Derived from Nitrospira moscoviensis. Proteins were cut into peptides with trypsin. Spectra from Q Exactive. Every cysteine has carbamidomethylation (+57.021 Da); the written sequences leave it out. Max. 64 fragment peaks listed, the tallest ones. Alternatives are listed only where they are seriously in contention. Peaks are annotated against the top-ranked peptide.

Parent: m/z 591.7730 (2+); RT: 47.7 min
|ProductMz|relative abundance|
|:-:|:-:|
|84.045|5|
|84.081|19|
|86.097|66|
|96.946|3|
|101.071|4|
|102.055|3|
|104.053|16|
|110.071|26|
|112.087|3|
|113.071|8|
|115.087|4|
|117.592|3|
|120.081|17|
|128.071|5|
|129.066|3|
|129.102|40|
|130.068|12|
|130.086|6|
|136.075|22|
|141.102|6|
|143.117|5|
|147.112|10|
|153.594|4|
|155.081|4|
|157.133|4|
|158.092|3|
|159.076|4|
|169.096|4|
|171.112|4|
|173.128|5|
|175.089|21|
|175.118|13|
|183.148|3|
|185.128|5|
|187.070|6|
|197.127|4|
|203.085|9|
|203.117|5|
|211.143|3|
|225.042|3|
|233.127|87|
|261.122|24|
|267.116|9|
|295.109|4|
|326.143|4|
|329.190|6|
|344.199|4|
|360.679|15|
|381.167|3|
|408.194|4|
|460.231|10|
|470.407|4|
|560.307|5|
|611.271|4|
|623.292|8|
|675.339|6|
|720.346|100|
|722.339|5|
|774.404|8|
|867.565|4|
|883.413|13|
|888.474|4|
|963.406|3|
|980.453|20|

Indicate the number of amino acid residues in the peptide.
Its length is 10 residues.

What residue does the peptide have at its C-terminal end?
Arginine, symbol R.

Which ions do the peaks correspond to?
175.118 = y1 +R | 329.190 = y3 +GP | 460.231 = y4 +M | 623.292 = y5 +Y | 720.346 = y6 +P | 360.679 = y6^2+ | 883.413 = y7 +Y | 980.453 = y8 +P | 203.085 = b2 +MA | 158.092 = y1-NH3 | 175.089 = a2 | 104.053 = immonium M | 112.087 = immonium R-NH3 | 136.075 = immonium Y

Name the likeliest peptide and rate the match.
{"MAPYPYMGPR": "near certain, 99%"}

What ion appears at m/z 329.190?
The peak at m/z 329.190 comes from y3, that is, the last 3 residues (GPR), charge 1+.